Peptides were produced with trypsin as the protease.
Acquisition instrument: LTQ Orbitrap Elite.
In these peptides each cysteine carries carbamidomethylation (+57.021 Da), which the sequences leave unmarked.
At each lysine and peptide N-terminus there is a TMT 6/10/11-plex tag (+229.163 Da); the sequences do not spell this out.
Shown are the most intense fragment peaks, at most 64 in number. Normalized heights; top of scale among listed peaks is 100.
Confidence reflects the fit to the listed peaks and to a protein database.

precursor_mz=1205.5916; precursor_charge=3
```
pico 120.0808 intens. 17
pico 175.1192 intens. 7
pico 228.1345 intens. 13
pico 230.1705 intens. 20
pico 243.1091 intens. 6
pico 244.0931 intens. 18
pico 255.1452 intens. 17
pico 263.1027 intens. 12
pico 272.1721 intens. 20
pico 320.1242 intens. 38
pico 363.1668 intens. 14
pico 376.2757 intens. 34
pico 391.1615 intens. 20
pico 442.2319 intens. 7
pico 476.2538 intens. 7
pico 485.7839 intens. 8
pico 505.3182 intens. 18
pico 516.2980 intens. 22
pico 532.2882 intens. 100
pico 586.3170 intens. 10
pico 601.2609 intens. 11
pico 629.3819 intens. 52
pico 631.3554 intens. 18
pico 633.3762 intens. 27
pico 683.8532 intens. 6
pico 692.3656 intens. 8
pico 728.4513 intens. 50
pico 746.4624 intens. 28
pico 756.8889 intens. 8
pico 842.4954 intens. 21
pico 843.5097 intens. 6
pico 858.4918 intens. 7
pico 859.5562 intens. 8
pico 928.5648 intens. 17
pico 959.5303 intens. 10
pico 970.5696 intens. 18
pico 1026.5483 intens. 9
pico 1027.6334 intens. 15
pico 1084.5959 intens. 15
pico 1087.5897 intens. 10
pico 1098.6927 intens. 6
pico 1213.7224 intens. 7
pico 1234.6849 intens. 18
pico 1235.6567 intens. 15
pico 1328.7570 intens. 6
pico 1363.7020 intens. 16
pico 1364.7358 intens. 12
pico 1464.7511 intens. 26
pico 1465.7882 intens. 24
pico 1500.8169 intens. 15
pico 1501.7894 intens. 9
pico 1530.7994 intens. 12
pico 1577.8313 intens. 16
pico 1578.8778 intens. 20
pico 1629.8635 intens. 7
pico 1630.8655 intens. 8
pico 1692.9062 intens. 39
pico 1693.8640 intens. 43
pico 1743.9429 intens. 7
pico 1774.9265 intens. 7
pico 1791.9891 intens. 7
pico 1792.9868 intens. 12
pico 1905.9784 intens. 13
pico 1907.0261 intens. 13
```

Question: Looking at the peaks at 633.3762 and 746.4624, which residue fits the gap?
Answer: It works out to 113.0862, which fits leucine or isoleucine (L/I) (residue mass 113.0841).

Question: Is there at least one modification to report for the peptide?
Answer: Yes, it carries phosphorylation on S23.

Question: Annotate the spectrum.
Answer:
376.28	y_1
505.32	y_2
633.38	y_3
746.46	y_4
1026.55	y_6
516.30	b_3
629.38	b_4
728.45	b_5
842.50	b_6
1084.60	b_8
928.56	y_6-H3PO4
1027.63	y_7-H3PO4
230.17	intact tag

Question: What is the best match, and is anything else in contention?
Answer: SQAIVNQNSETELMLEGDDDAVS(+79.97)LLQEK - near certain

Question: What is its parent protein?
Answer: Neurobeachin (Nbea, A0A8I6AP41), residues 2105 to 2132.

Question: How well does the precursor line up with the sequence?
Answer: That is an error of +1.5 ppm, since the calculated m/z is 1205.5898.